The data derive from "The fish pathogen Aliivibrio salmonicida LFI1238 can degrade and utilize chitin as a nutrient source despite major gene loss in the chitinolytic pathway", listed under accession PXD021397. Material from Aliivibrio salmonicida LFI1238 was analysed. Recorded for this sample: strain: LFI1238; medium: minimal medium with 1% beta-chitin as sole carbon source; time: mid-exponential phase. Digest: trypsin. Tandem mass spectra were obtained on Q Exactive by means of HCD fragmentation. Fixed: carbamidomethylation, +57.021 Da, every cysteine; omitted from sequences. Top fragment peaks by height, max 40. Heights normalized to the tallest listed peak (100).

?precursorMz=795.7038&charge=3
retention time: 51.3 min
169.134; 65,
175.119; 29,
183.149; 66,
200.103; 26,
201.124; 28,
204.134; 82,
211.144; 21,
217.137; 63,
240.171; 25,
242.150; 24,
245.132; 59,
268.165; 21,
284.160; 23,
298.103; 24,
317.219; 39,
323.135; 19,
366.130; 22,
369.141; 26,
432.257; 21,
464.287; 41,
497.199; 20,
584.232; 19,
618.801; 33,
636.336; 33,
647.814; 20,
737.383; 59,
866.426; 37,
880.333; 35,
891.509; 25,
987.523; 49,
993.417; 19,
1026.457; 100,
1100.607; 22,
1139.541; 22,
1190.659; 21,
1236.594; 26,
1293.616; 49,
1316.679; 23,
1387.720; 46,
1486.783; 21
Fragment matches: int PI-CO at 183.149, int AQ at 200.103, y2 at 204.134, int PI at 211.144, int GPI at 268.165, b3-H2O at 298.103, y3 at 317.219, int SYD at 366.130, b4-H2O at 369.141, y4 at 464.287, b5-H2O at 497.199, b6-H2O at 584.232, y11++ at 618.801, y6 at 636.336, y7 at 737.383, y8 at 866.426, b8 at 880.333, b9 at 993.417, y9 at 1026.457, y10 at 1139.541, y11 at 1236.594, y12 at 1293.616
Best match: EGEAQSYDLVGPICETGDFLGK (confidence 99%)
Modifications: only the fixed ones; Precursor mass error: +2.2 ppm; Cleavages seen: 12 of 21; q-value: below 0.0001; Protein match: Diaminopimelate decarboxylase (lysA, B6EP84); Residues: 331-352; Taxon: Aliivibrio salmonicida
Likely also present: LMLQTAQLVASELGGNVLDEKR [z=3] - y1 at 175.119, b2 at 245.132, y3 at 432.257, y9 at 987.523, y10 at 1100.607, y12 at 1316.679, y13 at 1387.720, y14 at 1486.783